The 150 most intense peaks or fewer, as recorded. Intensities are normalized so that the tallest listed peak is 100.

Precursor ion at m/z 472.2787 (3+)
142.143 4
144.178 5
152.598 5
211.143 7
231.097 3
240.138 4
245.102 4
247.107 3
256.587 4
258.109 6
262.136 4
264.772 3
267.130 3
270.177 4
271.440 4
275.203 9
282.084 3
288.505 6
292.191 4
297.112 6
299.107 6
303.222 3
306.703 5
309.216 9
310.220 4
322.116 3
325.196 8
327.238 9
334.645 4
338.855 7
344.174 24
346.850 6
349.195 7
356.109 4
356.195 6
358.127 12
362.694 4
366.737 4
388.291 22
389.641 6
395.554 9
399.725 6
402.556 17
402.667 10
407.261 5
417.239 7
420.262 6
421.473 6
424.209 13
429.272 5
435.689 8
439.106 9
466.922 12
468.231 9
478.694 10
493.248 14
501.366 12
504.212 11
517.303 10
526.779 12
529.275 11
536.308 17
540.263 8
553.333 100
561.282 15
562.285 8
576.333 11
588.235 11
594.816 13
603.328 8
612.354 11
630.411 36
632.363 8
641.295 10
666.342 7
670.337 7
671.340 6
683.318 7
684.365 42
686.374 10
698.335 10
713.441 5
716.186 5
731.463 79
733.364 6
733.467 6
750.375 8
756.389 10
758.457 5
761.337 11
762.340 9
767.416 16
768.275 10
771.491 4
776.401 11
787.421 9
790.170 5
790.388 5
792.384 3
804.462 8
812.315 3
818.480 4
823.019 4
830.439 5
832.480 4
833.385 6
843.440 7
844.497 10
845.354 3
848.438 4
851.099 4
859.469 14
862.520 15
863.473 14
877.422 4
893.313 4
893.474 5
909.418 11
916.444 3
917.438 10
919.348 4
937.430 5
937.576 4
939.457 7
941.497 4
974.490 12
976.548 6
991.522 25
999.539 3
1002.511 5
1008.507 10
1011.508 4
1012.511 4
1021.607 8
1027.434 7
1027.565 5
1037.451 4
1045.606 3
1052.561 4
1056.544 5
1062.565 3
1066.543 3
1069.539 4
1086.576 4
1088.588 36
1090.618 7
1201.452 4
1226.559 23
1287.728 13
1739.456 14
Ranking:
1) KVVPEMTEILKK, firm, 99%
PTMs: none
Chemical formula: C64H115N15O18S
Precursor error: -8.6 ppm
Cleavages seen: 7 of 11
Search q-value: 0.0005
Protein's organism: Mus musculus
Order taken from the database: K1-V3, P4-E5
Ions assigned:
y2: 275.203
y3: 388.291
y4: 501.366
y5: 630.411
y6: 731.463
y7: 862.520
y9: 1088.588
b3: 327.238
b5: 553.333
b6: 684.365
b9: 1027.565
y5-H2O^2: 306.703
y6-H2O: 713.441
y7-H2O: 844.497
b2-NH3: 211.143
b4-NH3: 407.261
b5-NH3: 536.308
b7-H2O: 767.416
PEMTE internal: 588.235

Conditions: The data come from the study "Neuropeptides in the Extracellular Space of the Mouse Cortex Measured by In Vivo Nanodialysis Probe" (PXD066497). Material from Mus musculus was analysed. Data were acquired on peptides that had not been treated with a protease. Measurements were performed with timsTOF Pro as the instrument.